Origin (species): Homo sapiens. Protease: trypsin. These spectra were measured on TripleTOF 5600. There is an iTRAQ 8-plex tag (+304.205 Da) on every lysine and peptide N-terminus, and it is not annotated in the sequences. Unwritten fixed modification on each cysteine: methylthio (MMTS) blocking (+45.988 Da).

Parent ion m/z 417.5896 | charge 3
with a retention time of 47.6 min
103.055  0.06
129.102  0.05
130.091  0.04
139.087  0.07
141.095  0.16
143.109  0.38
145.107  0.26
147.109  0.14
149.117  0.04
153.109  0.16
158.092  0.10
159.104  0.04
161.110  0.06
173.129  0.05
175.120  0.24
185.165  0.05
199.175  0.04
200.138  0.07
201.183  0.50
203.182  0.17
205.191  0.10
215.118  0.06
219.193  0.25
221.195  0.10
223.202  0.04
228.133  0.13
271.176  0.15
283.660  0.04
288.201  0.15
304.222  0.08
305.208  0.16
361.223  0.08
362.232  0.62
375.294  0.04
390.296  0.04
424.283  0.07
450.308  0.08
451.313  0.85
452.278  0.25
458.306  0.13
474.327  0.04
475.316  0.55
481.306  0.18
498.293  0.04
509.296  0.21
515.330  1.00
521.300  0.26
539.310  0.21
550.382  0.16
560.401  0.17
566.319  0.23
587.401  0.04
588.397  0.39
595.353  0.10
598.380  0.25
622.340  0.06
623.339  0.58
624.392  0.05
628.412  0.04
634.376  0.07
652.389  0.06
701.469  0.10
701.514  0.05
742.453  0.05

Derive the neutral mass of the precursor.
Result 1249.747 Da; calc: (m/z − 1.00728) × 3.

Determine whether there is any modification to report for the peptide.
None to report.

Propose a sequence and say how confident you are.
{"GFGGIGGILR": 0.99}

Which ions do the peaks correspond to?
y1: 175.120
y2: 288.201
y4: 458.306
y5: 515.330
y6: 628.412
y8: 742.453
b1: 362.232
b2: 509.296
b3: 566.319
b4: 623.339
y1-NH3: 158.092
y2-NH3: 271.176
y5-NH3: 498.293
a2: 481.306
int(GGI): 228.133
tag ion: 305.208

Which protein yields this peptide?
Eukaryotic peptide chain release factor subunit 1 (ETF1, P62495), residues 405 to 414.